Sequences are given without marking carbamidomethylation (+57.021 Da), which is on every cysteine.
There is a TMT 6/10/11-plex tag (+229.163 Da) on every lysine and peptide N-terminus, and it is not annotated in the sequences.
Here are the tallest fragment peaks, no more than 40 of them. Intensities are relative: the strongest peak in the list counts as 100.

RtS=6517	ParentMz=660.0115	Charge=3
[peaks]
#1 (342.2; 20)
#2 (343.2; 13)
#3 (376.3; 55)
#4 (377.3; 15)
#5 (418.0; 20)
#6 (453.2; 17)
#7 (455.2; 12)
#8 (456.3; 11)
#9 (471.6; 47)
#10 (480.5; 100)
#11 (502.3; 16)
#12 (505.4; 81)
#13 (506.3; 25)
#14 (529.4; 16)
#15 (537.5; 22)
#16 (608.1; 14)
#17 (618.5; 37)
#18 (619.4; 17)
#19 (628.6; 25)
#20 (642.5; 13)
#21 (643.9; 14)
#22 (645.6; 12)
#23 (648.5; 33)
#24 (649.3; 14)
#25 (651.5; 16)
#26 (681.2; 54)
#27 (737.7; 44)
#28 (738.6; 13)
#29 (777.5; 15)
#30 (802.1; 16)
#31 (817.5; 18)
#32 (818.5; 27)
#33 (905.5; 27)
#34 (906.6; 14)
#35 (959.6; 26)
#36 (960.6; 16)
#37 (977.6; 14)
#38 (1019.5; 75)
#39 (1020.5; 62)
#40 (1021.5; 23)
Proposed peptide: TM[Oxidation]GIEGANPDELEK, 99%
Molecular formula: C78[13C]8H142N18[15N]2O30S
Calculated monoisotopic mass: 1977.0131 Da
Precursor error: -0.2 ppm
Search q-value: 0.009
Precursor neutral mass: 1977.013 Da
Peptide ends: one end was not made by the enzyme
Residues whose order the peaks leave open: T1-I4, G6-A7, P9-E11
Fragment ions:
376.3  y(1)+
505.4  y(2)+
618.5  y(3)+
959.6  y(6)+
480.5  y(6)++
537.5  y(7)++
648.5  b(4)+
777.5  b(5)+
905.5  b(7)+
453.2  b(7)++
1019.5  b(8)+
681.2  b(11)++
737.7  b(12)++
802.1  b(13)++
377.3  y(1)+ M+1
506.3  y(2)+ M+1
619.4  y(3)+ M+1
649.3  b(4)+ M+1
906.6  b(7)+ M+1
960.6  y(6)+ M+1

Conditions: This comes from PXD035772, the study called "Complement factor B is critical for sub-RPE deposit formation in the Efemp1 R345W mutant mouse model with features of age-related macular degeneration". Biological source: Mus musculus. The protein sample was treated with trypsin for digestion. For these measurements the instrument was Orbitrap Fusion Lumos and fragmentation was done by CID. Low-resolution MS/MS; allow 0.5 m/z on fragment masses.